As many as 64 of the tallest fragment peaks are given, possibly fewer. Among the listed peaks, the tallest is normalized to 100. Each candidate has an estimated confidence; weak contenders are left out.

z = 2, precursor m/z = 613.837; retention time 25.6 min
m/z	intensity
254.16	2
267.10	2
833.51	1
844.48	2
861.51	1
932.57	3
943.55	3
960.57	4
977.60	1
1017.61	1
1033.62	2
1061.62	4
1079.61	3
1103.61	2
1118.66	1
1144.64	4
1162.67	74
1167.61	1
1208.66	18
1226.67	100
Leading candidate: RPRGPSPLVTM(ox) (strong)
Molecular formula: C52H91N17O15S | Calculated monoisotopic mass: 1225.6601 Da | Matched intensity: 54% | Protein's organism: Homo sapiens | Order not shown by the fragments: R1-P2, R3-L8
Peak annotations:
254.16	2	b2
267.10	2	y2
833.51	1	a8
844.48	2	b8-NH3
861.51	1	b8
932.57	3	a9
943.55	3	b9-NH3
960.57	4	b9
977.60	1	?
1017.61	1	?
1033.62	2	a10
1061.62	4	b10
1079.61	3	?
1103.61	2	?
1118.66	1	?
1144.64	4	?
1162.67	74	?
1167.61	1	?
1208.66	18	?
1226.67	100	parent

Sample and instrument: Sample origin: Homo sapiens. Experimental condition: strain: C1R.B*07:02; material: B-lymphoblastoid cells; genotype: transfected with HLA-B*07:02; treatment: uninfected; extract: HLA class I peptides immunopurified with W6/32 antibody; fraction: pool 7. Enzyme: none (no digestion step). Measurements were performed with Q Exactive as the instrument.